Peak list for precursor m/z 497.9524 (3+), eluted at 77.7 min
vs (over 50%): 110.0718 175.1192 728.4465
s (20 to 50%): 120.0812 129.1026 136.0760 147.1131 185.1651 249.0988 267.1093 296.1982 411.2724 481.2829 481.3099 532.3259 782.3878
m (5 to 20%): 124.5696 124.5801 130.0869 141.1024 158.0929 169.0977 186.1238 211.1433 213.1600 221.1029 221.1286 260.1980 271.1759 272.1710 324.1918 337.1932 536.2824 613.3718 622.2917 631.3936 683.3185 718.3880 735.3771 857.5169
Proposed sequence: EHLAQK[Carbamidomethyl]PVFLPR (70%)
Precursor neutral mass: 1490.835 Da
Explained peaks:
y1: 175.12
y2: 272.17
y4: 532.33
y5: 631.39
y6: 728.45
y10++: 613.37
b2: 267.11
y1-NH3: 158.09
b2-H2O: 249.10
LP internal: 211.14
Imm-H: 110.07
Imm-F: 120.08

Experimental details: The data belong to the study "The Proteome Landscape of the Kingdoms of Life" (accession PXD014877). The sample: organism: Gallus gallus; fraction: high-pH fraction 7. Protein cleavage by trypsin. Spectra were acquired by HCD fragmentation; the instrument was Q Exactive.